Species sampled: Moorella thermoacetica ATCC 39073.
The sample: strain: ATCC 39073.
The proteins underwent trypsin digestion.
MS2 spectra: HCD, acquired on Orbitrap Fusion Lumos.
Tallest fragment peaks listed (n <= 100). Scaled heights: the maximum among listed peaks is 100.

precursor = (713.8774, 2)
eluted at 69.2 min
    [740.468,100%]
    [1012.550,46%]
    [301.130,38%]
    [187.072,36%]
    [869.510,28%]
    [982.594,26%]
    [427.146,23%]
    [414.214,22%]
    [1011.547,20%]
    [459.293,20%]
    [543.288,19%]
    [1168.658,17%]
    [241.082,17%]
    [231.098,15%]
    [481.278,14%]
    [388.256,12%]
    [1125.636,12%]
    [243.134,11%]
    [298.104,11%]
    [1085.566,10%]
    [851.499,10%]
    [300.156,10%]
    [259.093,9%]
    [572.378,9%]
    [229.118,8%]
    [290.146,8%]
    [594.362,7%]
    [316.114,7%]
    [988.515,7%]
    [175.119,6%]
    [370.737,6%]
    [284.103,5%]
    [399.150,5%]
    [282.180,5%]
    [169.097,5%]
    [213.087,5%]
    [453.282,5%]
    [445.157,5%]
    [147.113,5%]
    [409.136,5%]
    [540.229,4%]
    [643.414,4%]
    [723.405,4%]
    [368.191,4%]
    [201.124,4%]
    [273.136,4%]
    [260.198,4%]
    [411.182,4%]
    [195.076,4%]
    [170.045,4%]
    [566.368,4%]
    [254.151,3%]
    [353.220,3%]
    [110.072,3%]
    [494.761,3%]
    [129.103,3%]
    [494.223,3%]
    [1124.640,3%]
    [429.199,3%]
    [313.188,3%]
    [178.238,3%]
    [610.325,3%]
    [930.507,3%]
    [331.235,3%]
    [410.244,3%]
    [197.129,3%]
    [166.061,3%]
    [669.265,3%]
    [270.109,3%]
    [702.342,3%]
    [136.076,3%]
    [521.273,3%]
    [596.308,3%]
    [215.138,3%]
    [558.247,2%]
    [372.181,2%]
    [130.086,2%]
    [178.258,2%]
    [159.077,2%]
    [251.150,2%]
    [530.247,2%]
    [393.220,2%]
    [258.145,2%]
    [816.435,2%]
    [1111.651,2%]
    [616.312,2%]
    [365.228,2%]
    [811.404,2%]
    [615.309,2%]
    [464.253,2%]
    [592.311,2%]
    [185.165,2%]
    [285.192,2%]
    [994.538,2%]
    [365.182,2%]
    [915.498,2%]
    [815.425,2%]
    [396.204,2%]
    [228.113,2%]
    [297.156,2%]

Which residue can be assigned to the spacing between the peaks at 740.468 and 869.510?
The difference is 129.042, which corresponds to glutamate (E), residue mass 129.043.

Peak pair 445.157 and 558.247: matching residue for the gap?
With a residue mass of 113.084, leucine or isoleucine (L/I) matches the gap of 113.090.

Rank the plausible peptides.
EEGELEPAIAGALK
Reliability: very high, 99%
Could also be: none in contention

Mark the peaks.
{"147.113": "y1+", "260.198": "y2+", "331.235": "y3+", "388.256": "y4+", "459.293": "y5+", "572.378": "y6+", "643.414": "y7+", "740.468": "y8+", "370.737": "y8++", "869.510": "y9+", "982.594": "y10+", "1168.658": "y12+", "259.093": "b2+", "316.114": "b3+", "445.157": "b4+", "558.247": "b5+", "129.103": "y1-H2O+", "130.086": "y1-NH3+", "851.499": "y9-H2O+", "241.082": "b2-H2O+", "298.104": "b3-H2O+", "427.146": "b4-H2O+", "540.229": "b5-H2O+", "231.098": "a2+", "530.247": "a5+", "159.077": "int. EG-CO", "169.097": "int. PA", "187.072": "int. EG", "215.138": "int. EL-CO", "243.134": "int. EL", "282.180": "int. PAI", "300.156": "int. GEL", "313.188": "int. AIAG", "353.220": "int. PAIA", "429.199": "int. EGEL", "481.278": "int. PAIAGA"}